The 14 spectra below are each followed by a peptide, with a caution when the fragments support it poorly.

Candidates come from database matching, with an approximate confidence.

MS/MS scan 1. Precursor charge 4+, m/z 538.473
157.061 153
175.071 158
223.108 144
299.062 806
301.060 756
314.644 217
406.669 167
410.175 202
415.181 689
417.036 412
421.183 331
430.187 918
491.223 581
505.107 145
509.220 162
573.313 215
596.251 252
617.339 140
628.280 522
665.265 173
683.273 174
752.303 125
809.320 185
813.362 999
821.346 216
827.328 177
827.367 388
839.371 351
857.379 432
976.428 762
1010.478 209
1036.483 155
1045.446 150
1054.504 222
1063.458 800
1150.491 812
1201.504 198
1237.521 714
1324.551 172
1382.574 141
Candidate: GEQHGSSSGSSSSYGQHGS[Formyl]GSR
Conf.: 45%
Next best: GEQHGSSSGSSSSYGQHGSGS[Formyl]R (prob. 45%)
The peaks do not settle the modification site.
Annotated peaks (best match): int SS-H2O = 157.06, int SS = 175.07, y6²⁺ = 314.64, y5 = 491.22, b6 = 596.25, y6 = 628.28, b7-H2O = 665.27, b7 = 683.27, b8-H2O = 752.30, b9-H2O = 809.32, y8 = 813.36, b9 = 827.33, y9 = 976.43, y10-H2O = 1045.45, y10 = 1063.46, y11 = 1150.49, y12 = 1237.52, y13 = 1324.55

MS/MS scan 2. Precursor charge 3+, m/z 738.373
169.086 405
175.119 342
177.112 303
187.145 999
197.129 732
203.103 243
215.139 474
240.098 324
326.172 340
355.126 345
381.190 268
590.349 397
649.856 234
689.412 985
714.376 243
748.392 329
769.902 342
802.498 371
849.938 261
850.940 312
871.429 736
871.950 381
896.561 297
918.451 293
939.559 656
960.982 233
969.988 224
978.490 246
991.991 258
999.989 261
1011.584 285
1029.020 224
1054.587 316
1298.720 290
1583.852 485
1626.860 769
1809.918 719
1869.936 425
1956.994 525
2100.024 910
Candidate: ITEQDAQEMIDHLVMK[Carbamyl]LR
Conf.: 85%
Monoisotopic mass: 2212.0980 Da | Cleavages seen: 13 of 17 | Stretches of unproven order: A6-Q7, M9-I10, M15-L17
Annotated peaks: y1 = 175.12, a2 = 187.15, b2-H2O = 197.13, b2 = 215.14, b3-H2O = 326.17, y4 = 590.35, y10²⁺ = 649.86, y5 = 689.41, y11²⁺ = 714.38, y12-NH3²⁺ = 769.90, y6 = 802.50, y14²⁺ = 871.43, y7 = 939.56, y16²⁺ = 999.99, y8 = 1054.59, y10 = 1298.72, y13 = 1626.86, y15 = 1869.94, y17 = 2100.02

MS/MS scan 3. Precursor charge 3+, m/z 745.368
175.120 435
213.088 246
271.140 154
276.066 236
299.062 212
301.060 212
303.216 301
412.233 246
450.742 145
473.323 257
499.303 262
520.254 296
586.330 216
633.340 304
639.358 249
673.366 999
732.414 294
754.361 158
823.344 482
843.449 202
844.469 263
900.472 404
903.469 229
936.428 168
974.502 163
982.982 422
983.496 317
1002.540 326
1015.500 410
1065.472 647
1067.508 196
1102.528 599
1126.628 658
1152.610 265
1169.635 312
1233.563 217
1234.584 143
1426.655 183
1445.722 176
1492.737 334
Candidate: AAQPGDHILVMSNGGFGGIHQK
Conf.: 90%
Monoisotopic mass: 2233.1062 Da | Cleavages seen: 7 of 21 | Stretches of unproven order: A1-Q3, P4-L9, M11-N13, G15-F16, G17-I19, H20-K22
Annotated peaks: b3 = 271.14, y3 = 412.23, y9²⁺ = 450.74, y6 = 639.36, y8 = 843.45, y9 = 900.47, b9 = 903.47, b10 = 1002.54

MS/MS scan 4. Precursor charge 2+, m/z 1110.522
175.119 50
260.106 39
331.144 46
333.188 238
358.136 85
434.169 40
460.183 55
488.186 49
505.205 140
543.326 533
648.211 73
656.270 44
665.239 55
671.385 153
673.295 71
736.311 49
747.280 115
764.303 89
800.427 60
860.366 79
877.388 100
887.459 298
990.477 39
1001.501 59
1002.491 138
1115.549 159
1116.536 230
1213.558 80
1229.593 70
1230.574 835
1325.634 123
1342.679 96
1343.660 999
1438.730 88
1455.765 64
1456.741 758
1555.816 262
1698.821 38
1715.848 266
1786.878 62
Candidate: FDGNAC[Carbamidomethyl]VILNNN[Deamidated]SEQPIGTR
Conf.: 55%
Next best: FDGNAC[Carbamidomethyl]VILN[Deamidated]NNSEQPIGTR (prob. 25%); FDGNAC[Carbamidomethyl]VILNN[Deamidated]NSEQPIGTR (prob. 15%)
The peaks do not settle the modification site.
Annotated peaks (best match): y1 = 175.12, int C[Carbamidomethyl]V = 260.11, int AC[Carbamidomethyl]V = 331.14, y3 = 333.19, int DGNA = 358.14, b4 = 434.17, b5 = 505.21, y5 = 543.33, b6-NH3 = 648.21, b6 = 665.24, y6 = 671.39, a7 = 736.31, b7-NH3 = 747.28, b7 = 764.30, y7 = 800.43, b8-NH3 = 860.37, b8 = 877.39, y8 = 887.46, b9 = 990.48, y9 = 1002.49, y10 = 1116.54, y11-NH3 = 1213.56, y11 = 1230.57, y12 = 1343.66, y13-H2O = 1438.73, y13 = 1456.74, y14 = 1555.82, y15-NH3 = 1698.82, y15 = 1715.85, y16 = 1786.88

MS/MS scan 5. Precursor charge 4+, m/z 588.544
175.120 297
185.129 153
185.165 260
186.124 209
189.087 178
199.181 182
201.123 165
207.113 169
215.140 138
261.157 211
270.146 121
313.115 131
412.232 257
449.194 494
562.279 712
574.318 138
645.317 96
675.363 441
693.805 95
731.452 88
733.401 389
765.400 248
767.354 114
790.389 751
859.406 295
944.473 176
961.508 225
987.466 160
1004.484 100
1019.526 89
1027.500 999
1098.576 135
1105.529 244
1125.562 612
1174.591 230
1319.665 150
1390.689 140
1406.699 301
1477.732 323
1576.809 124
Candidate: no peptide assigned

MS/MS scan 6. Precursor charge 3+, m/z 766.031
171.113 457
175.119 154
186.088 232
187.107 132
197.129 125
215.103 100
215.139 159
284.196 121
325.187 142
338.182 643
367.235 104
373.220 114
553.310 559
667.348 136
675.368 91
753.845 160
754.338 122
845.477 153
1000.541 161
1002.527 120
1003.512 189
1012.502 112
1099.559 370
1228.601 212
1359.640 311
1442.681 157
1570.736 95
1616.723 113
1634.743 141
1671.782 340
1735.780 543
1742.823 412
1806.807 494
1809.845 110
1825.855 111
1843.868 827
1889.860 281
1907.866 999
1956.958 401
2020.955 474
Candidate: AVITATQMMESM[Oxidation]ITNPM[Carbamidomethyl]PTR
Conf.: 10%
Next best: AVITATQM[Oxidation]MESM[Carbamidomethyl]ITNPMPTR (prob. 10%); AVITATQMM[Oxidation]ESMITNPM[Carbamidomethyl]PTR (prob. 5%); AVITATQM[Oxidation]MESMITNPM[Carbamidomethyl]PTR (prob. 5%)
The peaks do not settle the modification site.
Annotated peaks (best match): b2 = 171.11, y1 = 175.12, b3 = 284.20, b4-H2O = 367.24, y3 = 373.22

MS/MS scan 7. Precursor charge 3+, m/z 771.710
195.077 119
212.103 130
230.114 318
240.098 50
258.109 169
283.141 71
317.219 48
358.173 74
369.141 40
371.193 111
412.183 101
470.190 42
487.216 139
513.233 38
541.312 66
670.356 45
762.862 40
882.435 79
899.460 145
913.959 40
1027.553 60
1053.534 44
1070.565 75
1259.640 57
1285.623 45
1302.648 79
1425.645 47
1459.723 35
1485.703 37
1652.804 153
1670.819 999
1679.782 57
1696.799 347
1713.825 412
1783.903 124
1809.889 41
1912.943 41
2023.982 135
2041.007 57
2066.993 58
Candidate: TQQEIPNAETMK[Carbamyl]QTESHAVK
Conf.: 85%
Monoisotopic mass: 2312.1067 Da | Cleavages seen: 11 of 19 | Stretches of unproven order: T1-Q2, P6-A8, T10-M11, Q13-T14, S16-H17, A18-K20
Annotated peaks: b2-H2O = 212.10, b2 = 230.11, int QE-H2O = 240.10, int QE = 258.11, int PNA = 283.14, y3 = 317.22, b3 = 358.17, int QEI = 371.19, int PNAE = 412.18, b4-NH3 = 470.19, b4 = 487.22, int PNAET = 513.23, y5 = 541.31, y6 = 670.36, b13-H2O²⁺ = 762.86, b8 = 882.44, y8 = 899.46, y16²⁺ = 913.96, y9-NH3 = 1053.53, y9 = 1070.57, y11-NH3 = 1285.62, y11 = 1302.65, y13-NH3 = 1485.70, y15-NH3 = 1696.80, y15 = 1713.83, y16-NH3 = 1809.89, y18-NH3 = 2066.99

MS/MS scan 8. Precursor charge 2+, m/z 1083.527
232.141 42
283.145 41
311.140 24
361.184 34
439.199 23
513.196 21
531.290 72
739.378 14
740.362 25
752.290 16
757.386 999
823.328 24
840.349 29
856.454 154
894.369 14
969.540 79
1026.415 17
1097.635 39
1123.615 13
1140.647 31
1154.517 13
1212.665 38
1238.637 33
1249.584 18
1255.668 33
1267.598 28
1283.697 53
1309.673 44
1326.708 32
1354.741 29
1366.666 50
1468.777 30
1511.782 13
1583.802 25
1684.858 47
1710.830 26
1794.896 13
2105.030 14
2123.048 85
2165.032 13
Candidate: YFQTDNAADK[Carbamyl]LVPEGIEGR
Conf.: 90%
Monoisotopic mass: 2165.0389 Da | Cleavages seen: 12 of 18 | Stretches of unproven order: Y1-F2, T4-D5, N6-A7, P13-E14, G15-I16, G18-R19
Annotated peaks: y2 = 232.14, a2 = 283.15, b2 = 311.14, y3 = 361.18, b3 = 439.20, y5 = 531.29, y7-H2O = 739.38, y7-NH3 = 740.36, b6-NH3 = 752.29, y7 = 757.39, b7-NH3 = 823.33, b7 = 840.35, y8 = 856.45, b8-NH3 = 894.37, y9 = 969.54, b9 = 1026.42, y10-NH3 = 1123.62, y10 = 1140.65, y11-NH3 = 1238.64, y11 = 1255.67, y12-NH3 = 1309.67, y12 = 1326.71, y14 = 1511.78, y16-NH3 = 1710.83

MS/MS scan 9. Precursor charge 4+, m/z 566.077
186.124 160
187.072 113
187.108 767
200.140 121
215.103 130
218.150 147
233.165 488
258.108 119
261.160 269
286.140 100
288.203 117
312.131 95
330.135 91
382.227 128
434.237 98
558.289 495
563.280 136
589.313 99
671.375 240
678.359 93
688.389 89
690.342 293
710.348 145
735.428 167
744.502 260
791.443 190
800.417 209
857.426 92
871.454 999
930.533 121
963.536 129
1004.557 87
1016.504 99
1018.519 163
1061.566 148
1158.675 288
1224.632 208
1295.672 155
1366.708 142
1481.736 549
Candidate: VKHPSEIVNVGDEITVK[Carbamidomethyl]VLK
Conf.: 25%
Next best: VKHPSEIVNVGDEITVKVLK[Carbamidomethyl] (prob. 15%)
The peaks do not settle the modification site.
Annotated peaks (best match): b6 = 678.36, y6 = 744.50, b7 = 791.44, b9 = 1004.56, y10 = 1158.68

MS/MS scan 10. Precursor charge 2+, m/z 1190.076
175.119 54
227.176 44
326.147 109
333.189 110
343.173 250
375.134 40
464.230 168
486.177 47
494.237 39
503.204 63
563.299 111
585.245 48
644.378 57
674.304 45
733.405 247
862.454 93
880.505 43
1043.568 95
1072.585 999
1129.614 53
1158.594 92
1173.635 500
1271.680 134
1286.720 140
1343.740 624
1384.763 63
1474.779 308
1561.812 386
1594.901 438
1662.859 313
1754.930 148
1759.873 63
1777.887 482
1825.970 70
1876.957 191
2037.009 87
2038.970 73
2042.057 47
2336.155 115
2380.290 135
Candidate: NGK[Carbamyl]C[Carbamidomethyl]VDTSMGLTPLEGLVMGTR
Conf.: 90%
Monoisotopic mass: 2378.1392 Da | Cleavages seen: 16 of 21 | Stretches of unproven order: N1-K3, P13-L14, G16-L17, G20-T21
Annotated peaks: y1 = 175.12, b3-NH3 = 326.15, y3 = 333.19, b3 = 343.17, int C[Carbamidomethyl]VD = 375.13, y4 = 464.23, b4-NH3 = 486.18, b4 = 503.20, y5 = 563.30, b5-NH3 = 585.25, y7 = 733.41, y8 = 862.45, y10 = 1072.59, y11 = 1173.64, y12 = 1286.72, y13 = 1343.74, y14 = 1474.78, y15 = 1561.81, y16 = 1662.86, y17-H2O = 1759.87, y17 = 1777.89, y18 = 1876.96

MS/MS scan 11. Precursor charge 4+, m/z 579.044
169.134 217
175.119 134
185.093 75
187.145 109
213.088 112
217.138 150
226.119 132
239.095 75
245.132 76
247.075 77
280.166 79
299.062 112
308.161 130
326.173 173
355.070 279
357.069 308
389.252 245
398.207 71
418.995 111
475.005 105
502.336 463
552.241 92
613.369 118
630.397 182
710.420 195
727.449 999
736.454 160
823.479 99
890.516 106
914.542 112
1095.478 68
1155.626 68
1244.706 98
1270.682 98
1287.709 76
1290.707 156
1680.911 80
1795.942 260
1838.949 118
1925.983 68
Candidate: ETLMDAVEHPEK[Carbamyl]YPQLTIR
Conf.: 35%
Annotated peaks: y1 = 175.12, b2-H2O = 213.09, int LM-CO = 217.14, int PQ = 226.12, int LM = 245.13, int MD = 247.08, b3-H2O = 326.17, y3 = 389.25, int PEK[Carbamyl] = 398.21, y4 = 502.34, y5-NH3 = 613.37, y5 = 630.40, y6-NH3 = 710.42, y6 = 727.45, y7 = 890.52, y10-NH3 = 1270.68, y10 = 1287.71, y15 = 1838.95

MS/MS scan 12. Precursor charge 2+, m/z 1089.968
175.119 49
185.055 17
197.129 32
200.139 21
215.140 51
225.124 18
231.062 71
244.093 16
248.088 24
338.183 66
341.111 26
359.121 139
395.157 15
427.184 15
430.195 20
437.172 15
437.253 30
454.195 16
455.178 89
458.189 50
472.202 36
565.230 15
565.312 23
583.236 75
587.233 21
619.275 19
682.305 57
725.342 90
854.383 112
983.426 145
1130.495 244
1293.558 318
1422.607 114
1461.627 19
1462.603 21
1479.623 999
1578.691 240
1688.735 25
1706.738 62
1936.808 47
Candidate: EIN[Deamidated]DQVGEYFEEC[Carbamidomethyl]QVYR
Conf.: 50%
Next best: EINDQ[Deamidated]VGEYFEEC[Carbamidomethyl]QVYR (prob. 45%)
The peaks do not settle the modification site.
Annotated peaks (best match): y1 = 175.12, a2 = 215.14, b2-H2O = 225.12, int N[Deamidated]D = 231.06, int DQ = 244.09, y2 = 338.18, int N[Deamidated]DQ = 359.12, y3 = 437.25, b4-H2O = 455.18, int N[Deamidated]DQV = 458.19, int IN[Deamidated]DQ = 472.20, y4 = 565.31, b5-H2O = 583.24, b6-H2O = 682.31, y5 = 725.34, y6 = 854.38, y7 = 983.43, y8 = 1130.50, y9 = 1293.56, y10 = 1422.61, y11-NH3 = 1462.60, y11 = 1479.62, y12 = 1578.69, y13-H2O = 1688.74, y13 = 1706.74, y15 = 1936.81

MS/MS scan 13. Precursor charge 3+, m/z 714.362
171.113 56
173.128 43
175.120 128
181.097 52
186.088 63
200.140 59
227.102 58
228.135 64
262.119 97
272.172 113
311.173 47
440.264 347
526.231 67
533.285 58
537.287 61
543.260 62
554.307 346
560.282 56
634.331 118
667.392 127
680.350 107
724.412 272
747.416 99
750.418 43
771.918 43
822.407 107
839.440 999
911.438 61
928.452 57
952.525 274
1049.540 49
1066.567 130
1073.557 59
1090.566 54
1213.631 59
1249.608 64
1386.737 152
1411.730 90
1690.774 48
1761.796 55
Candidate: AADNK[Carbamyl]SLGQFNLDGINPAPR
Conf.: 70%
Next best: [Carbamyl]-AADNKSLGQFNLDGINPAPR (prob. 20%)
The peaks do not settle the modification site.
Annotated peaks (best match): int LG = 171.11, y1 = 175.12, int GQ = 186.09, int NL-CO = 200.14, int NL = 228.14, int FN = 262.12, y2 = 272.17, y4 = 440.26, b5-NH3 = 526.23, y5 = 554.31, y6 = 667.39, y7 = 724.41, y8-NH3 = 822.41, y8 = 839.44, b9 = 928.45, y9 = 952.53, y10-NH3 = 1049.54, y10 = 1066.57, y11 = 1213.63

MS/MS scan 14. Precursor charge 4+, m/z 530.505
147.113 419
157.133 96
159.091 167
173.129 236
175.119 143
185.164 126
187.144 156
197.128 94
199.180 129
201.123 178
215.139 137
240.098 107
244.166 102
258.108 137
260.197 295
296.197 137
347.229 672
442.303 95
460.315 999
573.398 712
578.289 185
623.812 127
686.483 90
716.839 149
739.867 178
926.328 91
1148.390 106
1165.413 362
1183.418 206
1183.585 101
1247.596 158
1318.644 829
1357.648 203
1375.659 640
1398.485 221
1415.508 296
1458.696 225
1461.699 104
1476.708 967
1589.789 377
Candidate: QEIEC[Carbamidomethyl]QNQEYSLLLSIK with an aluminium ion in place of three protons (+23.958 Da); the site is not settled
Conf.: 90%
Annotated peaks: y1 = 147.11, int SL-CO = 173.13, int SL = 201.12, b2-H2O = 240.10, b2 = 258.11, y2 = 260.20, y3 = 347.23, y4-H2O = 442.30, y4 = 460.32, y5 = 573.40, y6 = 686.48, b7 = 926.33, b9-H2O = 1165.41, b9 = 1183.42, b11-H2O = 1415.51

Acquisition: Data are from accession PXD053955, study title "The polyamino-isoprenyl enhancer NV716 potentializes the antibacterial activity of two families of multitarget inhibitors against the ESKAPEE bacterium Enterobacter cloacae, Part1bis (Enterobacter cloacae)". The analysed material came from Enterobacter cloacae. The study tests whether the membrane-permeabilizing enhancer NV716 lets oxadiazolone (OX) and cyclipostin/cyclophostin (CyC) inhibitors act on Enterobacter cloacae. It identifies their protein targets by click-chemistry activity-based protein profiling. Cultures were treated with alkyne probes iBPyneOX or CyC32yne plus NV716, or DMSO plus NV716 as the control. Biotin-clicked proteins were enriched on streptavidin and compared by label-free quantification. For digestion, trypsin was used. The measurements were made on Q Exactive Plus. Fragment m/z values are singly charged equivalents where a charge could be assigned, and as recorded otherwise.